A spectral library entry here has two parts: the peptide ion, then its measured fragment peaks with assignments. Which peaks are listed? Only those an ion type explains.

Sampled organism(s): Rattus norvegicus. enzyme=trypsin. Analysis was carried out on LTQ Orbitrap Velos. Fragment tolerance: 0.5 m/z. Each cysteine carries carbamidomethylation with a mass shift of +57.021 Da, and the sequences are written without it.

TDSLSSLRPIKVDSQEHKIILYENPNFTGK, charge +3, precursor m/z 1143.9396
573.3 4 = b6-H2O
663.5 5 = y6
860.6 10 = b8
906.4 23 = y8
1010.0 27 = y17(2+)
1011.7 33 = b18(2+)
1067.3 13 = y18(2+)
1069.6 6 = y9
1072.2 100 = y28(3+)
1124.7 32 = b20(2+)
1181.5 43 = b21(2+)
1198.8 7 = b11
1278.7 8 = y11-NH3
1295.7 23 = y11
1297.7 13 = b12
1384.2 22 = b24(2+)
1408.8 14 = y12
1409.9 12 = y12+i
1412.9 16 = b13
1433.2 11 = b25(2+)
1500.0 4 = b14
1536.8 9 = y13
1564.1 18 = y27(2+)
Assignment confidence: 0.99